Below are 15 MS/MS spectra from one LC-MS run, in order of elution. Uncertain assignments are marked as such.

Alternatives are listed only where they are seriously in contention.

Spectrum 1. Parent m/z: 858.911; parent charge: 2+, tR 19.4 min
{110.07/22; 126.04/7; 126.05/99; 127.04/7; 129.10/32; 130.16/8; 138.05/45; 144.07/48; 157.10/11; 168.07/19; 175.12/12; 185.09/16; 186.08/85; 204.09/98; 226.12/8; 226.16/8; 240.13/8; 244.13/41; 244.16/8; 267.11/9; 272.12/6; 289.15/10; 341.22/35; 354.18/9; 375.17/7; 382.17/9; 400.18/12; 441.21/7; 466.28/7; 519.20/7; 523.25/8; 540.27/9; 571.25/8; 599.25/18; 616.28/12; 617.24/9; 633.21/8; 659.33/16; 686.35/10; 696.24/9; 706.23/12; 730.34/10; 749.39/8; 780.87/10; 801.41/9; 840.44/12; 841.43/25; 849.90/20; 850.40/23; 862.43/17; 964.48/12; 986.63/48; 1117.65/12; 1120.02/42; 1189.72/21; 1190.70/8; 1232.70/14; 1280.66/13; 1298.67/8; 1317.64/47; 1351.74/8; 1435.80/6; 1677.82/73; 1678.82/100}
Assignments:
m/z 244.16: y2+
m/z 341.22: y3+
m/z 749.39: y7+
m/z 964.48: y9+
m/z 1317.64: y12+
m/z 659.33: y12++
m/z 185.09: b2+
m/z 272.12: b3+
m/z 400.18: b4+
m/z 129.10: y1-H2O+
m/z 226.16: y2-H2O+
m/z 382.17: b4-H2O+
m/z 157.10: a2+
m/z 244.13: a3+
m/z 849.90: prec-H2O++
m/z 850.40: prec-NH3++
Candidates:
1. SPSQPQQSQSFSSPPK - 90%
Modified residues: none; Cleavages seen: 7 of 15

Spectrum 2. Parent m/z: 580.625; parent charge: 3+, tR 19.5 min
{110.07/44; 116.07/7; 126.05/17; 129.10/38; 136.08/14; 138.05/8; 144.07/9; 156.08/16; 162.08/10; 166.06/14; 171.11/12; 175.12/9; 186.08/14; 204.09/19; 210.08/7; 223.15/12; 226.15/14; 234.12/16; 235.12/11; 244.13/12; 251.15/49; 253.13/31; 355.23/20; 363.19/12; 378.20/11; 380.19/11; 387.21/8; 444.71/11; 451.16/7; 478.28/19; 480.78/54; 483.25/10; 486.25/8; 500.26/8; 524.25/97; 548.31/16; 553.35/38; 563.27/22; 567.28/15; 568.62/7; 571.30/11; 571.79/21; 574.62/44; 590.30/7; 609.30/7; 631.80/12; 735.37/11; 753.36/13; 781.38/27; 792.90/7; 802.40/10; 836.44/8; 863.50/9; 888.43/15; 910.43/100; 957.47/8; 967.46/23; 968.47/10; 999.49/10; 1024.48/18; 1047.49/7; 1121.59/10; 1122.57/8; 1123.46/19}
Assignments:
m/z 156.08: y1+
m/z 253.13: y2+
m/z 478.28: y4+
m/z 387.21: y7++
m/z 888.43: y8+
m/z 444.71: y8++
m/z 590.30: b5+
m/z 753.36: b6+
m/z 967.46: b8+
m/z 1024.48: b9+
m/z 631.80: b11++
m/z 792.90: b14++
m/z 235.12: y2-H2O+
m/z 378.20: y7-H2O++
m/z 567.28: y10-NH3++
m/z 574.62: prec-H2O+++
m/z 524.25: internal-NFYV
m/z 110.07: imm(H)
m/z 136.08: imm(Y)
Candidates:
1. ATRNFYVDGHTPKPH - 99%
Modified residues: none; Cleavages seen: 8 of 14

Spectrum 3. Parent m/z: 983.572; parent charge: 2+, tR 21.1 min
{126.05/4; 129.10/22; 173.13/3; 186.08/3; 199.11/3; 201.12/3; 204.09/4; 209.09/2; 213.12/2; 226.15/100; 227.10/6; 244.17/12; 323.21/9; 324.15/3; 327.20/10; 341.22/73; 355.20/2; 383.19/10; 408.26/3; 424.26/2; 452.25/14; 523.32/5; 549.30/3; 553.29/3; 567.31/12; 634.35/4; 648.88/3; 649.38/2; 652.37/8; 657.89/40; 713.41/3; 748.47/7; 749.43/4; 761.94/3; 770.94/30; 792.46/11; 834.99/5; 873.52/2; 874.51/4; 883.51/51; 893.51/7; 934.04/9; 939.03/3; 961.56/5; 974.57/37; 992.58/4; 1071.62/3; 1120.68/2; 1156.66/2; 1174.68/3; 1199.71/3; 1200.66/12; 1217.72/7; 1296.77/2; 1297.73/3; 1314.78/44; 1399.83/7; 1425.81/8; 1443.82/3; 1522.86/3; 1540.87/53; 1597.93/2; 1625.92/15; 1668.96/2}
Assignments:
m/z 244.17: y2+
m/z 341.22: y3+
m/z 567.31: y5+
m/z 792.46: y7+
m/z 893.51: y8+
m/z 992.58: y9+
m/z 1120.68: y10+
m/z 1217.72: y11+
m/z 1314.78: y12+
m/z 657.89: y12++
m/z 1443.82: y13+
m/z 1540.87: y14+
m/z 770.94: y14++
m/z 1668.96: y15+
m/z 834.99: y15++
m/z 883.51: y16++
m/z 934.04: y17++
m/z 201.12: b2+
m/z 523.32: b5+
m/z 652.37: b6+
m/z 974.57: b9+
m/z 1174.68: b11+
m/z 1399.83: b13+
m/z 1625.92: b15+
m/z 129.10: y1-H2O+
m/z 226.15: y2-H2O+
m/z 323.21: y3-H2O+
m/z 452.25: y4-H2O+
m/z 549.30: y5-H2O+
m/z 1199.71: y11-H2O+
m/z 1296.77: y12-H2O+
m/z 648.88: y12-H2O++
m/z 649.38: y12-NH3++
m/z 1425.81: y13-H2O+
m/z 713.41: y13-H2O++
m/z 1522.86: y14-H2O+
m/z 761.94: y14-H2O++
m/z 874.51: y16-H2O++
m/z 408.26: b4-H2O+
m/z 634.35: b6-H2O+
m/z 1156.66: b11-H2O+
m/z 173.13: a2+
m/z 1597.93: a15+
m/z 199.11: internal-TP
m/z 209.09: internal-PE-H2O
m/z 227.10: internal-PE
m/z 324.15: internal-PEP
m/z 327.20: internal-TPK
m/z 355.20: internal-KPE
m/z 424.26: internal-TPKP
Candidates:
1. VTPKPEPPKVTPKPEPPK - 99%
Modified residues: none; Cleavages seen: 14 of 17

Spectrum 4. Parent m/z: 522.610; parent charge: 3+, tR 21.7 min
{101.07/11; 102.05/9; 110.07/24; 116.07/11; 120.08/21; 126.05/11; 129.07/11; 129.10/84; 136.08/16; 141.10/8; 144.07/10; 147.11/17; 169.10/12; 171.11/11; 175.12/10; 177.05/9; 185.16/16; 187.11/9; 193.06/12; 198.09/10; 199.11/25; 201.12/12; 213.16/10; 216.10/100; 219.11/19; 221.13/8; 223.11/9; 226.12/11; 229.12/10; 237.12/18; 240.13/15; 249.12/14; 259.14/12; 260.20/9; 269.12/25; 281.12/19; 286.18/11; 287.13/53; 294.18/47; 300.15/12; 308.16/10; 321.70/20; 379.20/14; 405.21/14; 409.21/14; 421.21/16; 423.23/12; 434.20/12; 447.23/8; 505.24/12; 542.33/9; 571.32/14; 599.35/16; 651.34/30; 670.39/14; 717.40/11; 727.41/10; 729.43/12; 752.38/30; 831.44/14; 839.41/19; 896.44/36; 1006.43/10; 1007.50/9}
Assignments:
m/z 147.11: y1+
m/z 294.18: y2+
m/z 423.23: y3+
m/z 651.34: y5+
m/z 752.38: y6+
m/z 839.41: y7+
m/z 896.44: y8+
m/z 129.10: b2++
m/z 542.33: b5+
m/z 599.35: b6+
m/z 670.39: b7+
m/z 727.41: b8+
m/z 405.21: y3-H2O+
m/z 198.09: internal-AGS-H2O
m/z 216.10: internal-AGS
m/z 102.05: imm(E)
m/z 120.08: imm(F)
Candidates:
1. KKADVGAGSTEVEFK - 99%
Modified residues: none; Cleavages seen: 10 of 14

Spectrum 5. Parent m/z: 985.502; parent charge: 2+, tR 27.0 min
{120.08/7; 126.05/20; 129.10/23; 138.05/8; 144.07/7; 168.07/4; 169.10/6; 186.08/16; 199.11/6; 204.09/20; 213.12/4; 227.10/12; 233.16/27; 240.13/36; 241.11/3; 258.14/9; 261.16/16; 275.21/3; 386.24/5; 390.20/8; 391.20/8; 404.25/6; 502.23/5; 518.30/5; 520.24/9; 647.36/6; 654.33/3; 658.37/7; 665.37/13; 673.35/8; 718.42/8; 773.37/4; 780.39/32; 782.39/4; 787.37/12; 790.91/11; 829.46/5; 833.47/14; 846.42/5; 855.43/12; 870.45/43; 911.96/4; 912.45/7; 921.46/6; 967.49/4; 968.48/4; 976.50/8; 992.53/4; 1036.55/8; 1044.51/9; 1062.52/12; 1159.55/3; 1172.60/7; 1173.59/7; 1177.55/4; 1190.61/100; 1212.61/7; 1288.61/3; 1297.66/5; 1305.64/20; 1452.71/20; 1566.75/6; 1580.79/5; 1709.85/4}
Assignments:
m/z 275.21: y2+
m/z 404.25: y3+
m/z 673.35: y6+
m/z 829.46: y7+
m/z 1190.61: y10+
m/z 1305.64: y11+
m/z 1452.71: y12+
m/z 1580.79: y13+
m/z 790.91: y13++
m/z 1709.85: y14+
m/z 855.43: y14++
m/z 911.96: y15++
m/z 261.16: b2+
m/z 390.20: b3+
m/z 518.30: b4+
m/z 665.37: b5+
m/z 780.39: b6+
m/z 1297.66: b10+
m/z 1566.75: b13+
m/z 912.45: b15++
m/z 129.10: y1-H2O+
m/z 386.24: y3-H2O+
m/z 1172.60: y10-H2O+
m/z 1173.59: y10-NH3+
m/z 1288.61: y11-NH3+
m/z 782.39: y13-NH3++
m/z 846.42: y14-H2O++
m/z 647.36: b5-H2O+
m/z 233.16: a2+
m/z 976.50: prec-H2O++
m/z 199.11: internal-PT
m/z 240.13: internal-EK-H2O
m/z 258.14: internal-EK
m/z 391.20: internal-KFD
m/z 520.24: internal-EKFD
m/z 120.08: imm(F)
Candidates:
1. FIEKFDPTYRPGDEKK - 99%
Modified residues: none; Cleavages seen: 11 of 15

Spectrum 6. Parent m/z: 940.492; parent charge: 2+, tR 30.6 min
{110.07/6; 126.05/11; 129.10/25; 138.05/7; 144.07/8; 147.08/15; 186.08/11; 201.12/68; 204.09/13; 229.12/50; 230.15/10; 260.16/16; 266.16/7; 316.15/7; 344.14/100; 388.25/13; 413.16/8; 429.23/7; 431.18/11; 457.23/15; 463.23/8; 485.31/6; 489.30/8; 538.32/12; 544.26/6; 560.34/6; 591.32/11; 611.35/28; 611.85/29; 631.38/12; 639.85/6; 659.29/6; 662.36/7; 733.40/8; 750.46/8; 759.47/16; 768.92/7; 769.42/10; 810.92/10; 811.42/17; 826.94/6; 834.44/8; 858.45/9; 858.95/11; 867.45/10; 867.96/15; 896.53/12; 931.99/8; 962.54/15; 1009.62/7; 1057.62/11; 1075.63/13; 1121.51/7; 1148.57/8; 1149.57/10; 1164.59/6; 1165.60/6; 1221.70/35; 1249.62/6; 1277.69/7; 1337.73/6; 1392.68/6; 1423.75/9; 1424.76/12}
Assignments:
m/z 147.08: y1+
m/z 260.16: y2+
m/z 388.25: y3+
m/z 489.30: y4+
m/z 560.34: y5+
m/z 631.38: y6+
m/z 759.47: y7+
m/z 896.53: y8+
m/z 1009.62: y9+
m/z 1221.70: y11+
m/z 611.35: y11++
m/z 1423.75: y13+
m/z 768.92: y14++
m/z 229.12: b2+
m/z 344.14: b3+
m/z 457.23: b4+
m/z 544.26: b5+
m/z 659.29: b6+
m/z 1121.51: b10+
m/z 1249.62: b11+
m/z 810.92: b15++
m/z 867.45: b16++
m/z 858.45: b16-H2O++
m/z 858.95: b16-NH3++
m/z 201.12: a2+
m/z 316.15: a3+
m/z 429.23: a4+
m/z 230.15: internal-TK
m/z 266.16: internal-HK
m/z 431.18: internal-DLSD
m/z 463.23: internal-PDLH
m/z 591.32: internal-PDLHK
m/z 662.36: internal-PDLHKA
m/z 110.07: imm(H)
m/z 611.85: y11++ iso1
m/z 769.42: y14++ iso1
m/z 811.42: b15++ iso1
m/z 867.96: b16++ iso1
m/z 1424.76: y13+ iso1
Candidates:
1. DIDLSDPDLHKAATKIQ - 99%
Modified residues: none; Cleavages seen: 14 of 16

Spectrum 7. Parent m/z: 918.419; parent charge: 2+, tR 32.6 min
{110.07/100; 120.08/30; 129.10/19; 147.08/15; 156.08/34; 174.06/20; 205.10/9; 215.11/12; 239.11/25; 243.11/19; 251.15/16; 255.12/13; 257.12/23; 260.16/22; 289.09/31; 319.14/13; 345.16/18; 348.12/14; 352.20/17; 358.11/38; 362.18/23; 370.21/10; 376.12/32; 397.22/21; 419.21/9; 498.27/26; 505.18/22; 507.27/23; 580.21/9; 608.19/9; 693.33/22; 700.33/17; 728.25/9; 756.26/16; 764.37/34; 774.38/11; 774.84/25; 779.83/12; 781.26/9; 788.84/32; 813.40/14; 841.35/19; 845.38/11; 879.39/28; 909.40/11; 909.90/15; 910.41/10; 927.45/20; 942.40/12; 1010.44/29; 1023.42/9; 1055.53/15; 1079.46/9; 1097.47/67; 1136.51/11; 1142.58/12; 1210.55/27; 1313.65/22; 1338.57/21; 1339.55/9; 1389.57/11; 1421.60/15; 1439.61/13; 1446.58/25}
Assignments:
m/z 147.08: y1+
m/z 260.16: y2+
m/z 397.22: y3+
m/z 498.27: y4+
m/z 700.33: y6+
m/z 813.40: y7+
m/z 927.45: y8+
m/z 1142.58: y10+
m/z 1313.65: y12+
m/z 774.38: y14++
m/z 174.06: b1+
m/z 289.09: b2+
m/z 376.12: b3+
m/z 580.21: b5+
m/z 1023.42: b9+
m/z 1136.51: b10+
m/z 1338.57: b12+
m/z 1439.61: b13+
m/z 788.84: b14++
m/z 845.38: b15++
m/z 910.41: y8-NH3+
m/z 358.11: b3-H2O+
m/z 505.18: b4-H2O+
m/z 1421.60: b13-H2O+
m/z 779.83: b14-H2O++
m/z 348.12: a3+
m/z 909.40: prec-H2O++
m/z 909.90: prec-NH3++
m/z 205.10: internal-FG
m/z 239.11: internal-TH
m/z 251.15: internal-HI
m/z 319.14: internal-FGN
m/z 352.20: internal-THI
m/z 110.07: imm(H)
m/z 120.08: imm(F)
Candidates:
1. [+42.0106]-MDSFGNSKNLSDTHIQ - 99%
Modified residues: acetylation on the N-terminus; Cleavages seen: 13 of 15

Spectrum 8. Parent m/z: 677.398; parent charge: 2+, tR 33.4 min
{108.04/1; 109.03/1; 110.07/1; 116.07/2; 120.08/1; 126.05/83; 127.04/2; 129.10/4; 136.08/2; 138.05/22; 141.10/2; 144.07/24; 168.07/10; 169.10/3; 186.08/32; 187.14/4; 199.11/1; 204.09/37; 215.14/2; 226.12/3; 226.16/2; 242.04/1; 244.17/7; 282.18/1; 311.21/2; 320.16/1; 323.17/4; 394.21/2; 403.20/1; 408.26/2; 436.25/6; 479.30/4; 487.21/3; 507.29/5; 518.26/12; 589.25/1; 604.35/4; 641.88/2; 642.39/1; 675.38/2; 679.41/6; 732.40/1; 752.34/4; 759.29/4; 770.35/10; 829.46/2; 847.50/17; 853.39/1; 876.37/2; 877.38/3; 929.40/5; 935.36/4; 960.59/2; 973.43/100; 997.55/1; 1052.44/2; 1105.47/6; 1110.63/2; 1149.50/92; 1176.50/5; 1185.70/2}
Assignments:
m/z 244.17: y2+
m/z 679.41: y7+
m/z 847.50: y9+
m/z 960.59: y10+
m/z 1185.70: y13+
m/z 641.88: y14++
m/z 169.10: b2+
m/z 226.12: b3+
m/z 323.17: b4+
m/z 394.21: b5+
m/z 507.29: b6+
m/z 604.35: b7+
m/z 675.38: b8+
m/z 829.46: b10+
m/z 997.55: b12+
m/z 1110.63: b13+
m/z 129.10: y1-H2O+
m/z 226.16: y2-H2O+
m/z 141.10: a2+
m/z 479.30: a6+
Candidates:
1. APGPALPAPGPALPK - 90%
Modified residues: none; Cleavages seen: 11 of 14

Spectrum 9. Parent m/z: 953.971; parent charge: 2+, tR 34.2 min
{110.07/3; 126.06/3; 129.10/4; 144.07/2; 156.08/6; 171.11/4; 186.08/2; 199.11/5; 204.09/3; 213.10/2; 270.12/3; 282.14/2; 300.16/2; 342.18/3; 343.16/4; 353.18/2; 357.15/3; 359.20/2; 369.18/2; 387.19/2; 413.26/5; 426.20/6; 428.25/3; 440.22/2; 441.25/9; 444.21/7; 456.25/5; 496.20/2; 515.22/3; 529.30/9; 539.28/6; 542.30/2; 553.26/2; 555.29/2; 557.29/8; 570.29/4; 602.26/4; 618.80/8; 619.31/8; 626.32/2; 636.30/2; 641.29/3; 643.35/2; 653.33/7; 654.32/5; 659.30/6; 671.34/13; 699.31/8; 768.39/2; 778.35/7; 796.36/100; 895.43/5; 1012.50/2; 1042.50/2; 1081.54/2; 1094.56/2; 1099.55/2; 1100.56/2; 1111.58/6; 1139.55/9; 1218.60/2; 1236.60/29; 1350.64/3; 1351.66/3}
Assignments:
m/z 156.08: y1+
m/z 213.10: y2+
m/z 270.12: y3+
m/z 357.15: y4+
m/z 515.22: y6+
m/z 602.26: y7+
m/z 699.31: y8+
m/z 796.36: y9+
m/z 895.43: y10+
m/z 1042.50: y11+
m/z 1139.55: y12+
m/z 570.29: y12++
m/z 1236.60: y13+
m/z 618.80: y13++
m/z 1350.64: y14+
m/z 199.11: b2+
m/z 300.16: b3+
m/z 387.19: b4+
m/z 444.21: b5+
m/z 557.29: b6+
m/z 671.34: b7+
m/z 768.39: b8+
m/z 1012.50: b10+
m/z 1111.58: b11+
m/z 778.35: y9-H2O+
m/z 1218.60: y13-H2O+
m/z 282.14: b3-H2O+
m/z 369.18: b4-H2O+
m/z 426.20: b5-H2O+
m/z 539.28: b6-H2O+
m/z 653.33: b7-H2O+
m/z 654.32: b7-NH3+
m/z 1094.56: b11-NH3+
m/z 171.11: a2+
m/z 529.30: a6+
m/z 643.35: a7+
m/z 342.18: internal-PPF
m/z 353.18: internal-PPSA
m/z 440.22: internal-PPSAS
m/z 441.25: internal-PPFV
m/z 456.25: internal-PTSGI
m/z 110.07: imm(H)
m/z 619.31: y13++ iso1
Candidates:
1. TPTSGINPPFVPPSASSGGH - 99%
Modified residues: none; Cleavages seen: 17 of 19

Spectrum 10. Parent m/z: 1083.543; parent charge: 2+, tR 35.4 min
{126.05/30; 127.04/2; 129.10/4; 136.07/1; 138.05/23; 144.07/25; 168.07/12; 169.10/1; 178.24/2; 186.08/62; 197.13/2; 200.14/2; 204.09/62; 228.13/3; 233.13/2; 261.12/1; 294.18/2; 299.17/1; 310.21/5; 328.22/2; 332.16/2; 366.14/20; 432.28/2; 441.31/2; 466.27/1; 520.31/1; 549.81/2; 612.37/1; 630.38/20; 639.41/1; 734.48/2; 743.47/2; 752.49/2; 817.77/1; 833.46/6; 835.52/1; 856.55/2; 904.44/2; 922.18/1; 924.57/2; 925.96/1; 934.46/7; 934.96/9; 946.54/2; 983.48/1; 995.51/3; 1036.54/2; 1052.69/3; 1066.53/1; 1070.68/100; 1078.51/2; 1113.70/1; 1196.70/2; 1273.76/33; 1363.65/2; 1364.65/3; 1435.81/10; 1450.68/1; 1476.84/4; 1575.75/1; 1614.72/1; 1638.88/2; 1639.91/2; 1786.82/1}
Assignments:
m/z 983.48: y9+
m/z 934.46: y18++
m/z 228.13: b2+
m/z 299.17: b3+
m/z 1036.54: b11+
m/z 129.10: y1-H2O+
m/z 925.96: y18-NH3++
m/z 200.14: a2+
m/z 136.07: imm(Y)
m/z 934.96: y18++ iso1
Candidates:
1. NIAPPVSSGVNFYGNNSSTLK - 60%
2. another sequence or form - 40%

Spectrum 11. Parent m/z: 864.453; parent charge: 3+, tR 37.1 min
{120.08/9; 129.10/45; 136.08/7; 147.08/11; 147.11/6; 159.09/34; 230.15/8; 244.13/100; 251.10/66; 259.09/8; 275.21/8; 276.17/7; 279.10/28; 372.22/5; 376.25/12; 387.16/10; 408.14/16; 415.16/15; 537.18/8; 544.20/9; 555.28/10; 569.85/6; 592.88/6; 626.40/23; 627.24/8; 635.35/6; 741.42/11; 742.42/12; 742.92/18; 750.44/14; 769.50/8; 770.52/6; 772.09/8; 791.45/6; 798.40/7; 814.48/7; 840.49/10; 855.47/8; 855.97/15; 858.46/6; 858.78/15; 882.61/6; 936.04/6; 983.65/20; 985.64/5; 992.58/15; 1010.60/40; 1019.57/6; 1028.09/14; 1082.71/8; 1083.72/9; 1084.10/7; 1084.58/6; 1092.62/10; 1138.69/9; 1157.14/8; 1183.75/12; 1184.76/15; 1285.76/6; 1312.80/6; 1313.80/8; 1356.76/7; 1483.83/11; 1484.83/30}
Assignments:
m/z 147.11: y1+
m/z 275.21: y2+
m/z 376.25: y3+
m/z 626.40: y5+
m/z 741.42: y6+
m/z 840.49: y7+
m/z 1010.60: y9+
m/z 1138.69: y10+
m/z 569.85: y10++
m/z 1285.76: y11+
m/z 814.48: y15++
m/z 992.58: y18++
m/z 1028.09: y19++
m/z 1092.62: y20++
m/z 1157.14: y21++
m/z 279.10: b2+
m/z 408.14: b3+
m/z 537.18: b4+
m/z 129.10: y1-H2O+
m/z 1019.57: y19-NH3++
m/z 1084.10: y20-NH3++
m/z 251.10: a2+
m/z 858.46: prec-H2O+++
m/z 858.78: prec-NH3+++
m/z 120.08: imm(F)
m/z 136.08: imm(Y)
Candidates:
1. DYEEANNKGTLAFKGLVDHLTKK - 99%
Modified residues: none; Cleavages seen: 14 of 22

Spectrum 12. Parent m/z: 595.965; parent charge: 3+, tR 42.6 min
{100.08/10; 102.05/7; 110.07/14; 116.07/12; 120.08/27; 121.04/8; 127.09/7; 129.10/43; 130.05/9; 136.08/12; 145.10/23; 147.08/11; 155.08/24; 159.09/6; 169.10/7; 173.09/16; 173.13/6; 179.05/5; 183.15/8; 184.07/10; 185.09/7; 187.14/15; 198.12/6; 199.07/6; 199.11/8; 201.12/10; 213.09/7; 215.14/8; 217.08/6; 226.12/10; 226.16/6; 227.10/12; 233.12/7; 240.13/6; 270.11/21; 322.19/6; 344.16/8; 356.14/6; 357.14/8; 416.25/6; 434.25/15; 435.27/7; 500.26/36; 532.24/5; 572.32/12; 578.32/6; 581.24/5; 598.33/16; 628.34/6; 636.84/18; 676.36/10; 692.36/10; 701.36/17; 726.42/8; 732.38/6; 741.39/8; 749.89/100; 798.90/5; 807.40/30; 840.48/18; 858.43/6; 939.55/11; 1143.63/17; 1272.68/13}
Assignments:
m/z 322.19: y2+
m/z 435.27: y3+
m/z 598.33: y4+
m/z 726.42: y5+
m/z 840.48: y6+
m/z 939.55: y7+
m/z 1143.63: y9+
m/z 572.32: y9++
m/z 1272.68: y10+
m/z 636.84: y10++
m/z 701.36: y11++
m/z 749.89: y12++
m/z 500.26: y12+++
m/z 807.40: y13++
m/z 173.09: b2+
m/z 692.36: y11-H2O++
m/z 798.90: y13-NH3++
m/z 155.08: b2-H2O+
m/z 270.11: b3-H2O+
m/z 145.10: a2+
m/z 185.09: internal-DP-CO
m/z 199.07: internal-TD-H2O
m/z 199.11: internal-PE-CO
m/z 213.09: internal-DP
m/z 217.08: internal-TD
m/z 227.10: internal-PE
m/z 356.14: internal-PEE
m/z 102.05: imm(E)
m/z 120.08: imm(F)
m/z 136.08: imm(Y)
Candidates:
1. ATDPEEGFVNKYLRF - 99%
Modified residues: none; Cleavages seen: 11 of 14

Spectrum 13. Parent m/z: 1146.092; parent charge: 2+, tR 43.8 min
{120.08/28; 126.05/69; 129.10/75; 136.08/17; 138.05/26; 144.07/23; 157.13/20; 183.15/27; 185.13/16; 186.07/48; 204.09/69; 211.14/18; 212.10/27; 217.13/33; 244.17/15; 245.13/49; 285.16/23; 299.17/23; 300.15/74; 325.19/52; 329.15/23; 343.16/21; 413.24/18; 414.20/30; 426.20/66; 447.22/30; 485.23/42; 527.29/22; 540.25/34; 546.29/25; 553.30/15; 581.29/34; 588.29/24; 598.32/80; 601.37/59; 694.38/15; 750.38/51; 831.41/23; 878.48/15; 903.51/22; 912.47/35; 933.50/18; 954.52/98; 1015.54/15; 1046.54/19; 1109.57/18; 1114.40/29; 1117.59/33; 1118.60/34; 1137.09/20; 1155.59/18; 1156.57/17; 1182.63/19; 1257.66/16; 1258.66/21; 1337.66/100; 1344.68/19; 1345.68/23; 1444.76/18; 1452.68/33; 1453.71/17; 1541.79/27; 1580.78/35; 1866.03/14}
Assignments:
m/z 329.15: y2+
m/z 426.20: y3+
m/z 540.25: y4+
m/z 750.38: y6+
m/z 878.48: y7+
m/z 1109.57: y10+
m/z 1337.66: y12+
m/z 1452.68: y13+
m/z 1580.78: y14+
m/z 185.13: b2+
m/z 300.15: b3+
m/z 413.24: b4+
m/z 527.29: b5+
m/z 598.32: b6+
m/z 954.52: b9+
m/z 1182.63: b11+
m/z 1541.79: b15+
m/z 933.50: b18++
m/z 581.29: b6-NH3+
m/z 694.38: b7-NH3+
m/z 1046.54: b20-H2O++
m/z 157.13: a2+
m/z 1137.09: prec-H2O++
m/z 183.15: internal-PI-CO
m/z 211.14: internal-PI
m/z 212.10: internal-NP
m/z 217.13: internal-PF-CO
m/z 245.13: internal-PF
m/z 299.17: internal-LNA
m/z 325.19: internal-PIN
m/z 343.16: internal-DLN
m/z 414.20: internal-DLNA
m/z 120.08: imm(F)
m/z 136.08: imm(Y)
Candidates:
1. AIDLNAIKDPMGSSKPINPFY - 99%
Modified residues: none; Cleavages seen: 14 of 20

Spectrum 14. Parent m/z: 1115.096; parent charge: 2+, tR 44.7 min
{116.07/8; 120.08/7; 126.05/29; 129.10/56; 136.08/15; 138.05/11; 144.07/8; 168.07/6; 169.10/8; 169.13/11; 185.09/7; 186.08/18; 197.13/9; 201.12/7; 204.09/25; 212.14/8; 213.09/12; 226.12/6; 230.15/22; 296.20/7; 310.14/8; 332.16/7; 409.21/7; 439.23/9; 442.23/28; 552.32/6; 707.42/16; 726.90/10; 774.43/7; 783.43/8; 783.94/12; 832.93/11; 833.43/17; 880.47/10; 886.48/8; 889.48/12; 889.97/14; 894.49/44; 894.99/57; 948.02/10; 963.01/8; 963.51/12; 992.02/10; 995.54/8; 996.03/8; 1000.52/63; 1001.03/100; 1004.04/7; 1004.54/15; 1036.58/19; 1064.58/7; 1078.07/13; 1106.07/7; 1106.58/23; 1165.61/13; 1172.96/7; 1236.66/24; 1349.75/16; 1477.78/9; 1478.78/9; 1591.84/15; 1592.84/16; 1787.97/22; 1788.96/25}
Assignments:
m/z 707.42: y6+
m/z 1036.58: y9+
m/z 1165.61: y10+
m/z 1236.66: y11+
m/z 1349.75: y12+
m/z 1477.78: y13+
m/z 1591.84: y14+
m/z 1787.97: y16+
m/z 894.49: y16++
m/z 1000.52: y18++
m/z 230.15: b2+
m/z 442.23: b4+
m/z 880.47: b8+
m/z 1064.58: b10+
m/z 1004.04: b18++
m/z 992.02: y18-NH3++
m/z 212.14: b2-H2O+
m/z 995.54: b18-NH3++
m/z 1106.58: prec-NH3++
m/z 310.14: internal-PDP
m/z 409.21: internal-PDPV
m/z 439.23: internal-PVNQ
m/z 552.32: internal-PVNQL
m/z 120.08: imm(F)
m/z 894.99: y16++ iso1
m/z 1001.03: y18++ iso1
m/z 1004.54: b18++ iso1
m/z 1478.78: y13+ iso1
m/z 1592.84: y14+ iso1
Candidates:
1. TKPDPVNQLAETLDRSKIFG - 99%
Modified residues: none; Cleavages seen: 10 of 19

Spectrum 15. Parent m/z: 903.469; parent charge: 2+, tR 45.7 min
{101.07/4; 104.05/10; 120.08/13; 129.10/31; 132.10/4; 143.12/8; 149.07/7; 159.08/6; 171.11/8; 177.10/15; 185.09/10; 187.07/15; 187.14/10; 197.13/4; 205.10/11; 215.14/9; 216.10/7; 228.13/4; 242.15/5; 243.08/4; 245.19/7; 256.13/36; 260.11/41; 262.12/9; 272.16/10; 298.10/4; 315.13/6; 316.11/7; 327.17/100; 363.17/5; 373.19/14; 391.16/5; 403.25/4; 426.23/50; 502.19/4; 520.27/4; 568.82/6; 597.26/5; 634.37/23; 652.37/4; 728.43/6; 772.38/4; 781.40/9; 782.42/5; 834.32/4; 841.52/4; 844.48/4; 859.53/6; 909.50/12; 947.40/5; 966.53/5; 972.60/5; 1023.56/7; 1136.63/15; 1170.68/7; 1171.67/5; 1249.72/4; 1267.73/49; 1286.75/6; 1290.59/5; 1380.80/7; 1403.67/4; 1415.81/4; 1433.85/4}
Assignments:
m/z 132.10: y1+
m/z 245.19: y2+
m/z 403.25: y4+
m/z 859.53: y8+
m/z 972.60: y9+
m/z 1286.75: y12+
m/z 205.10: b2+
m/z 262.12: b3+
m/z 391.16: b4+
m/z 834.32: b8+
m/z 947.40: b9+
m/z 1290.59: b12+
m/z 1403.67: b13+
m/z 841.52: y8-H2O+
m/z 502.19: b5-H2O+
m/z 772.38: b15-H2O++
m/z 177.10: a2+
m/z 363.17: a4+
m/z 101.07: imm(Q)
m/z 120.08: imm(F)
Candidates:
1. GFGEEGQELKSQLTGLL - 99%
Modified residues: none; Cleavages seen: 10 of 16

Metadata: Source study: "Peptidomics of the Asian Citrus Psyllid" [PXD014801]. The sample is from Diaphorina citri. Protease: none. Spectrometer: Orbitrap Fusion Lumos.